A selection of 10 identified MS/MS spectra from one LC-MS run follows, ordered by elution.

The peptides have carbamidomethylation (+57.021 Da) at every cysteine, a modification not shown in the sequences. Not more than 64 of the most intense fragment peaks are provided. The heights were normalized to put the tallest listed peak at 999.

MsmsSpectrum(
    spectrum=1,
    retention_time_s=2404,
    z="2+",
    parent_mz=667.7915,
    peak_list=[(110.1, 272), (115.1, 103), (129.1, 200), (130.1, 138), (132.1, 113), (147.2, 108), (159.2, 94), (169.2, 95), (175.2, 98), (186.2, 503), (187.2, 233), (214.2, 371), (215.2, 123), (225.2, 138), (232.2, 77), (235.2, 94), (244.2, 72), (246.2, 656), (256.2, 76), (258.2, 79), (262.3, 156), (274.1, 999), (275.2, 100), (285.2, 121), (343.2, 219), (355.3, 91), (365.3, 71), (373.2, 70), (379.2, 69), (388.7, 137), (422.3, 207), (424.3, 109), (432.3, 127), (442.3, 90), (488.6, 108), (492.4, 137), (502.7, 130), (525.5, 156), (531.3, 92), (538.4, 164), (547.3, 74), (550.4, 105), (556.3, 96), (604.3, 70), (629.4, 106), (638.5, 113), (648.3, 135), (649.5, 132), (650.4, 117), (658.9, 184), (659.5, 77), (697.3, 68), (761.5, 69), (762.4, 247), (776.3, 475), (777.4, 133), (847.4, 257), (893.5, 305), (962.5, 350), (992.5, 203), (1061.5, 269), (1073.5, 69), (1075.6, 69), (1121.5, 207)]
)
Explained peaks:
* 285.2 = y2 +HE
* 422.3 = y3 +H
* 550.4 = y4 +Q
* 776.3 = y6 +PE
* 388.7 = y6^2
* 847.4 = y7 +A
* 424.3 = y7^2
* 962.5 = y8 +D
* 1061.5 = y9 +V
* 274.1 = b2 +SW
* 373.2 = b3 +V
* 256.2 = b2-18
* 355.3 = b3-18
* 246.2 = a2
* 531.3 = y9^2 or a5
* 658.9 = parent-18^2
* 110.1 = imm H
* 159.2 = imm W
* 777.4 = y6 iso1
Suggested sequence: SWVDAPEQHHE (prob. 0.99)
Mass error: -0.2 ppm | Bond coverage: 7 of 10

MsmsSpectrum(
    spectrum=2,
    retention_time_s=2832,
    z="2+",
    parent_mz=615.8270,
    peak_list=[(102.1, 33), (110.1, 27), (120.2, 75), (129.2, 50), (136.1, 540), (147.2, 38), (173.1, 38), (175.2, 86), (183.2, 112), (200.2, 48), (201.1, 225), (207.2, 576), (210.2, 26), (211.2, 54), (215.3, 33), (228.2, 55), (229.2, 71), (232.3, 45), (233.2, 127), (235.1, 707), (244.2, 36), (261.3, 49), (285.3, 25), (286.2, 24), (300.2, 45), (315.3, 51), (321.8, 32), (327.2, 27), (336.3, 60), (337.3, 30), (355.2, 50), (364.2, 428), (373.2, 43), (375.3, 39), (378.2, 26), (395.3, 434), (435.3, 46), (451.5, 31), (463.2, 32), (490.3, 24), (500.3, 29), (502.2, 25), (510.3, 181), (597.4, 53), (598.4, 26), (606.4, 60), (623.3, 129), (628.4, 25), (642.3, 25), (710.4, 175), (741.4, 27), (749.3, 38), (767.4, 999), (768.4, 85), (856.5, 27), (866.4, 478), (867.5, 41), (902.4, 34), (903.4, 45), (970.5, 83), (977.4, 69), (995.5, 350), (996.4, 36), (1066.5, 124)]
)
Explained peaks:
* 147.2 = y1 +K
* 315.3 = y3 +PA
* 500.3 = y5 +AN
* 628.4 = y6 +Q
* 741.4 = y7 +L
* 856.5 = y8 +D
* 970.5 = y9 +N
* 261.3 = b2 +FI
* 375.3 = b3 +N
* 490.3 = b4 +D
* 200.2 = y2-18
* 201.1 = y2-17
* 995.5 = b9-18
* 233.2 = a2
* 1066.5 = b10-18 or y10-17
Suggested sequence: FINDLQANPAK (prob. 0.90)
Mass error: -0.8 ppm | Bond coverage: 7 of 10

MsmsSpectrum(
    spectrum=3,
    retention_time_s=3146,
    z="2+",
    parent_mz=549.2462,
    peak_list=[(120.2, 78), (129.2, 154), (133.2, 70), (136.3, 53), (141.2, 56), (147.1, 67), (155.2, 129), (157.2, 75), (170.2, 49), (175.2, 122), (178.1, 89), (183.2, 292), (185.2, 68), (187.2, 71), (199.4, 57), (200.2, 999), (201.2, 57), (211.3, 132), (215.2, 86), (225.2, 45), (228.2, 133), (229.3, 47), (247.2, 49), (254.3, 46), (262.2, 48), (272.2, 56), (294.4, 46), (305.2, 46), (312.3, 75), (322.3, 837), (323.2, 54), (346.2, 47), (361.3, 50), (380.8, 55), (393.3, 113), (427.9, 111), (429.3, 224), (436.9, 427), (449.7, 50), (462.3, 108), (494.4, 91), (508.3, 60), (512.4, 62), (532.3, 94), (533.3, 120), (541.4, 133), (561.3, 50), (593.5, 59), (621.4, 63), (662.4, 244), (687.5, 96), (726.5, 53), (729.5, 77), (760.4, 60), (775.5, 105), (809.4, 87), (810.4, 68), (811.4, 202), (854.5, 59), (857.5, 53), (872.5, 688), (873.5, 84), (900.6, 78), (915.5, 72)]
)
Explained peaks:
* 175.2 = y1 +R
* 393.3 = y3 +FA
* 508.3 = y4 +D
* 621.4 = y5 +L
* 809.4 = y7 +GM
* 346.2 = b3 +CQG
* 157.2 = y1-18
* 228.2 = y2-18
* 272.2 = b2-17
* 133.2 = a1
* 120.2 = imm F
Suggested sequence: CQGMLDFAR (prob. 0.90)
Mass error: -1.4 ppm | Bond coverage: 6 of 8 | Source protein: Uncharacterized protein (SPN3US_0243, G5DEY6)

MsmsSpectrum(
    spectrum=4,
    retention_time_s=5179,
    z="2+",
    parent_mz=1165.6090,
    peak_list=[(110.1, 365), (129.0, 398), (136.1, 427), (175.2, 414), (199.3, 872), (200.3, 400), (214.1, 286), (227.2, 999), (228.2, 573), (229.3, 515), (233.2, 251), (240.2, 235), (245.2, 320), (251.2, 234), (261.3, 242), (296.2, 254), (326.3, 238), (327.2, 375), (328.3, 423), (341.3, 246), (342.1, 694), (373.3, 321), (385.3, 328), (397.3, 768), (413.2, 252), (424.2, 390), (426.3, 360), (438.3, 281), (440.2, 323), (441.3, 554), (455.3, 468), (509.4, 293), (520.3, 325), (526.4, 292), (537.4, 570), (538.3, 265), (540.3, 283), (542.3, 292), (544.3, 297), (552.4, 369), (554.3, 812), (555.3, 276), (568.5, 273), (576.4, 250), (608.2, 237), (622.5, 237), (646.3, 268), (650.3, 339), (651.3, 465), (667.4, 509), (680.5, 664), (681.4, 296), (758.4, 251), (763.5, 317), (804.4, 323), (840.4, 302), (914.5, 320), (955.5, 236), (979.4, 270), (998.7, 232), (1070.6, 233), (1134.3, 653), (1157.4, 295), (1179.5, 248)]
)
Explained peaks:
* 397.3 = y3 +HLK
* 680.5 = y5 +PW
* 227.2 = b2 +LL
* 326.3 = b3 +V
* 440.2 = b4 +N
* 554.3 = b5 +N
* 667.4 = b6 +I
* 199.3 = a2
* 526.4 = a5
* 110.1 = imm H
* 555.3 = b5 iso1
* 681.4 = y5 iso1
Suggested sequence: LLVNNIVWEDHGLM(ox)PWHLK (prob. 0.90)
Mass error: -0.3 ppm | Bond coverage: 7 of 18 | Source protein: Uncharacterized protein (SPN3US_0236, G5DEX9)

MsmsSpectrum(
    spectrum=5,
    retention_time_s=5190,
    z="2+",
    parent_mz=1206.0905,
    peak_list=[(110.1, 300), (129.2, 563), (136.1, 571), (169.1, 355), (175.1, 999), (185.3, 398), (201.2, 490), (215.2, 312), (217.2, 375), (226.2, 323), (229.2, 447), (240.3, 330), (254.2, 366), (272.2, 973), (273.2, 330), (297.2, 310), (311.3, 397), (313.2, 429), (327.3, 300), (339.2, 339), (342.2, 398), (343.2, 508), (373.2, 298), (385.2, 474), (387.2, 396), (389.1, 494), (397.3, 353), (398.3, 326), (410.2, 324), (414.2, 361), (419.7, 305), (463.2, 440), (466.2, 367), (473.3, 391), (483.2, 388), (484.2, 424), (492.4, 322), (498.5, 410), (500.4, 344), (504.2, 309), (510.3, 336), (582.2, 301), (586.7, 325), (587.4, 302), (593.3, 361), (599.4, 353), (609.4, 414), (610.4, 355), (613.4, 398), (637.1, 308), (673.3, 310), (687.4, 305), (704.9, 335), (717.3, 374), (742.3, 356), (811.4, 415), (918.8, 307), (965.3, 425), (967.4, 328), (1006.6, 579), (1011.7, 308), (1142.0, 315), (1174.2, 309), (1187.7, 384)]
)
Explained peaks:
* 175.1 = y1 +R
* 272.2 = y2 +P
* 385.2 = y3 +L
* 498.5 = y4 +I
* 613.4 = y5 +D
* 1006.6 = y8 +TYE
* 201.2 = b2 +SL
* 136.1 = imm Y
Suggested sequence: SLIDM(ox)SGGGTISGNVTYEDILPR (prob. 0.90)
Mass error: -0.9 ppm | Bond coverage: 7 of 22 | Source protein: Putative radical SAM superfamily protein 1 (SPN3US_0163, G5DEQ6)

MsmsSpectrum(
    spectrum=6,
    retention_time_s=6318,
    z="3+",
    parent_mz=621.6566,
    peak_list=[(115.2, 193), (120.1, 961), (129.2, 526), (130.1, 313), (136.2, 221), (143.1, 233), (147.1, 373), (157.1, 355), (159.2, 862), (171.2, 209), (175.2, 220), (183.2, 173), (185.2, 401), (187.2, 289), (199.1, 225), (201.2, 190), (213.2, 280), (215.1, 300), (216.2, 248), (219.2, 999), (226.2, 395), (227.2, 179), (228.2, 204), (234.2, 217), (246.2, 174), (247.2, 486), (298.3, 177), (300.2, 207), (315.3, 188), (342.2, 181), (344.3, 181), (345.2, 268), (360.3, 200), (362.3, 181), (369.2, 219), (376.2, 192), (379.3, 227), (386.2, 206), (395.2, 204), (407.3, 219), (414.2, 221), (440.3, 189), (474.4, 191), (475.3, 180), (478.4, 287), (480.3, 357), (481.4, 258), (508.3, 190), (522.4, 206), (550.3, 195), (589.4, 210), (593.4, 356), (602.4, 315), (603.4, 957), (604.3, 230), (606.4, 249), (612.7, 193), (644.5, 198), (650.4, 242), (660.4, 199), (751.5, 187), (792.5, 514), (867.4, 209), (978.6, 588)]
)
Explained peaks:
* 147.1 = y1 +K
* 407.3 = y3 +FL
* 478.4 = y4 +A
* 606.4 = y5 +Q
* 792.5 = y6 +W
* 978.6 = y7 +W
* 602.4 = y9^2 +PQ
* 247.2 = b2 +FV
* 360.3 = b3 +I
* 660.4 = b6 +ADN
* 379.3 = b7^2 +P
* 129.2 = y1-18
* 589.4 = y5-17
* 342.2 = b3-18
* 867.4 = b8-18
* 219.2 = a2
* 120.1 = imm F
* 159.2 = imm W
Suggested sequence: FVIADNPQWWQAFLK (prob. 0.99)
Mass error: -1.9 ppm | Bond coverage: 10 of 14

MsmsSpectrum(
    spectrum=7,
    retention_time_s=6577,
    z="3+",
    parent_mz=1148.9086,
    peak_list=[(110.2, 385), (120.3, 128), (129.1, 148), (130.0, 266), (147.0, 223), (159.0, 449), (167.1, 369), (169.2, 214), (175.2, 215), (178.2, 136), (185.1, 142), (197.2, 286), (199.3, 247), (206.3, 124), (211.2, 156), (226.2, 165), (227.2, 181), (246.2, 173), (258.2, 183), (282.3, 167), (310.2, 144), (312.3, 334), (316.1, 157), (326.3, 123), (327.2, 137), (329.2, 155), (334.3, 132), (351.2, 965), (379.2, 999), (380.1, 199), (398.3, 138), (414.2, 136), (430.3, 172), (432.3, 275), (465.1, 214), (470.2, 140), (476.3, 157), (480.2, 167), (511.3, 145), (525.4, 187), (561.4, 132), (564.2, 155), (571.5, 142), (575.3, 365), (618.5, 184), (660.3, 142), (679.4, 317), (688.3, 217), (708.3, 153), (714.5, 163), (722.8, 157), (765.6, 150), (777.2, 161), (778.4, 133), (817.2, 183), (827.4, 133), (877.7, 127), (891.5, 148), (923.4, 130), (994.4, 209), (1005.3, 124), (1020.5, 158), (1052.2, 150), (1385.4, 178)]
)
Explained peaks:
* 147.0 = y1 +K
* 246.2 = y2 +V
* 432.3 = y3 +W
* 561.4 = y4 +E
* 618.5 = y5 +G
* 765.6 = y6 +F
* 185.1 = b2 +LA
* 379.2 = b4 +GH
* 476.3 = b5 +P
* 575.3 = b6 +V
* 688.3 = b7 +I
* 129.1 = y1-18
* 130.0 = y1-17
* 414.2 = y3-18
* 167.1 = b2-18
* 351.2 = a4
* 1005.3 = y17^2 or b28^3
* 110.2 = imm H
* 159.0 = imm W
* 380.1 = b4 iso1
Suggested sequence: LAGHPVIESQAGFEDLVNELRDSTTFGEWVK (prob. 0.90)
Mass error: +1.2 ppm | Bond coverage: 11 of 30 | Source protein: Uncharacterized protein (SPN3US_0225, G5DEW8)

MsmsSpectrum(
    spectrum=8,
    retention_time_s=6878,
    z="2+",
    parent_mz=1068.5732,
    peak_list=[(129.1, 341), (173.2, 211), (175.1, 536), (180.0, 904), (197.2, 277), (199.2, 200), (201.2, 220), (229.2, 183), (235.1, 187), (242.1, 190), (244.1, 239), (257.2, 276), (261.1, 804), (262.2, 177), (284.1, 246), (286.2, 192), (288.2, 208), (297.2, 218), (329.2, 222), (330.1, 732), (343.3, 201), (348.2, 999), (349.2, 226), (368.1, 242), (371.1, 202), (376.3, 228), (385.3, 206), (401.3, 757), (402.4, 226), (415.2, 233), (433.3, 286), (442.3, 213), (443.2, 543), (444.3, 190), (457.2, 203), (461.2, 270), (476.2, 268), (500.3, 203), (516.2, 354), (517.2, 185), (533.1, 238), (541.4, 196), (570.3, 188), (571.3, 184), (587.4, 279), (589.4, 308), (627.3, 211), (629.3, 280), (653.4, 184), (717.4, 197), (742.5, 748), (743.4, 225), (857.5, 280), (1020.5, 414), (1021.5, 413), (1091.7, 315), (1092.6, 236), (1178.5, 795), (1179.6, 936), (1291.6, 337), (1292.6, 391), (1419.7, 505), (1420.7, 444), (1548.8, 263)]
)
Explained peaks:
* 175.1 = y1 +R
* 288.2 = y2 +L
* 401.3 = y3 +L
* 516.2 = y4 +D
* 629.3 = y5 +L
* 742.5 = y6 +L
* 857.5 = y7 +D
* 1020.5 = y8 +Y
* 1091.7 = y9 +A
* 1178.5 = y10 +S
* 1291.6 = y11 +I
* 1419.7 = y13 +GA
* 261.1 = b2 +LM(ox)
* 348.2 = b3 +S
* 461.2 = b4 +L
* 589.4 = b5 +Q
* 717.4 = b6 +Q
* 330.1 = b3-18
* 443.2 = b4-18
* 433.3 = a4
* 402.4 = y3 iso1
* 444.3 = b4-18 iso1
* 743.4 = y6 iso1
* 1092.6 = y9 iso1
* 1420.7 = y13 iso1
Suggested sequence: LM(ox)SLQQGAISAYDLLDLLR (prob. 0.99)
Mass error: +1.0 ppm | Bond coverage: 16 of 18

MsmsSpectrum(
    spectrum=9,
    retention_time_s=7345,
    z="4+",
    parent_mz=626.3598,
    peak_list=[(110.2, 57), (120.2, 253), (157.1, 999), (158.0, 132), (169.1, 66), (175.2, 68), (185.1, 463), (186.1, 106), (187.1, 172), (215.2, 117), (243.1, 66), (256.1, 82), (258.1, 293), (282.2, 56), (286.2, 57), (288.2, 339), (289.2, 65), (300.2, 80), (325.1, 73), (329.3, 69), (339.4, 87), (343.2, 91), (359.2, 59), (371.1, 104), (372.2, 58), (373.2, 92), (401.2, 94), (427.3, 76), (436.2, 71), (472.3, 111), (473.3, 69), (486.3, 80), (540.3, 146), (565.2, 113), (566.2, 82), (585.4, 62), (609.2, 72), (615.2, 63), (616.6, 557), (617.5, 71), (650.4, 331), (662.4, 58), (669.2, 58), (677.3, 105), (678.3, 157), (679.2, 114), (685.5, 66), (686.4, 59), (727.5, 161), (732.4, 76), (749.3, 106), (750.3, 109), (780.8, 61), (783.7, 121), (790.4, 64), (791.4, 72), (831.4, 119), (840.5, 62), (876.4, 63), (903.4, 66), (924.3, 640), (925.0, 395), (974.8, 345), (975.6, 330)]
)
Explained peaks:
* 175.2 = y1 +R
* 288.2 = y2 +L
* 540.3 = y4 +HD
* 677.3 = y5 +H
* 339.4 = y5^2
* 790.4 = y6 +L
* 903.4 = y7 +I
* 783.7 = y13^2
* 924.3 = y16^2 +PAL
* 616.6 = y16^3
* 185.1 = b2 +AI
* 256.1 = b3 +A
* 371.1 = b4 +D
* 343.2 = a4
* 157.1 = a2 or y1-18
* 974.8 = y17^2 or y8
* 110.2 = imm H
Suggested sequence: AIADAITPALLHEVIAILHHDLR (prob. 0.99)
Mass error: -0.7 ppm | Bond coverage: 11 of 22

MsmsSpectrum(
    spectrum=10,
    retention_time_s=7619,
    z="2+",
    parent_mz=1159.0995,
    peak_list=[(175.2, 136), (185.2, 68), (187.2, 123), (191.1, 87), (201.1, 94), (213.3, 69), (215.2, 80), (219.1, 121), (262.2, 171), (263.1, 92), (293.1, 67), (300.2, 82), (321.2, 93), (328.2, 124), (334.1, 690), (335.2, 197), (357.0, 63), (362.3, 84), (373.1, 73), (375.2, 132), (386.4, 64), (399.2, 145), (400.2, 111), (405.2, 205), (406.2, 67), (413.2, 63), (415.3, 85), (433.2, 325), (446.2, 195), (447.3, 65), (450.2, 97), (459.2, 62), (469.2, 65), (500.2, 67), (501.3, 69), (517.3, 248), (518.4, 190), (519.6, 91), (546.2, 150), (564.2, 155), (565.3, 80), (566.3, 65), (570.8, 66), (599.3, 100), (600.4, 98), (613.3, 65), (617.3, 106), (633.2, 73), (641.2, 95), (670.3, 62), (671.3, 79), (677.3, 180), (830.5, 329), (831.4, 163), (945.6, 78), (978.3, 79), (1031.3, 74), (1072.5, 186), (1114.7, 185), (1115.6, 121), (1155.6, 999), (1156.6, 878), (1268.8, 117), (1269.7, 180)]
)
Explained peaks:
* 175.2 = y1 +R
* 262.2 = y2 +S
* 375.2 = y3 +I
* 446.2 = y4 +A
* 517.3 = y5 +A
* 830.5 = y8 +SLL
* 945.6 = y9 +D
* 1155.6 = y11 +PL
* 1268.8 = y12 +L
* 670.3 = y13^2 +A
* 219.1 = b2 +AF
* 334.1 = b3 +D
* 433.2 = b4 +V
* 546.2 = b5 +L
* 633.2 = b6 +S
* 978.3 = b9 +DDD
* 500.2 = y5-17
* 613.3 = y6-17
* 1114.7 = y21-18^2
* 201.1 = b2-18
* 415.3 = b4-18
* 1031.3 = b10-18
* 191.1 = a2
* 405.2 = a4
* 447.3 = y4 iso1
* 831.4 = y8 iso1
* 1156.6 = y11 iso1
Suggested sequence: AFDVLSDDDALPLDSLLAAISR (prob. 0.99)
Mass error: -0.2 ppm | Bond coverage: 15 of 21

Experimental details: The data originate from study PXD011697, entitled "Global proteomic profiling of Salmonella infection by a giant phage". The origin of the sample is Salmonella phage SPN3US. The sample: material: cells; medium: M9CA medium with glucose. Proteins were proteolysed with trypsin. Instrument | Orbitrap Fusion Lumos. Fragment tolerance: 0.5 m/z.